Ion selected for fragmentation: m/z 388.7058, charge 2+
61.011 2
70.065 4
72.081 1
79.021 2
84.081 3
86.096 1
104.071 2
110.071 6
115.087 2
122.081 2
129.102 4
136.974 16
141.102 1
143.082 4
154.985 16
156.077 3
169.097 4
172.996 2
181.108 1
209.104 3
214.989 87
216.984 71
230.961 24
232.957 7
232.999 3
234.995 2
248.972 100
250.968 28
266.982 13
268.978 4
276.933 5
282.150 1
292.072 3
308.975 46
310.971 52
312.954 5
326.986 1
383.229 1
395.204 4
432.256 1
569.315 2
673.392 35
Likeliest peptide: AAAPAPAAH
ID confidence: 90%
Modified residues: none | Molecular formula: C34H53N11O10 | Monoisotopic mass: 775.3977 Da | Intensity explained: 5% | Bonds covered: 4 of 8 | From protein: Y-box-binding protein 3 (YBX3, P16989) | Position in protein: 43-51 | Residues the ladder does not order: P4-A5, P6-A8
Matched peaks:
70.065 → imm. P
110.071 → imm. H
115.087 → a2
143.082 → b2
156.077 → y1
209.104 → y2-H2O
282.150 → y6++
395.204 → y4

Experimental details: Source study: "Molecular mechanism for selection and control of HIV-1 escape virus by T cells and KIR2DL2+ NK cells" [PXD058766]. Species in the dataset: Homo sapiens and Human immunodeficiency virus 1. Take into account that no protease digestion was applied to these peptides. Acquired on Q Exactive HF.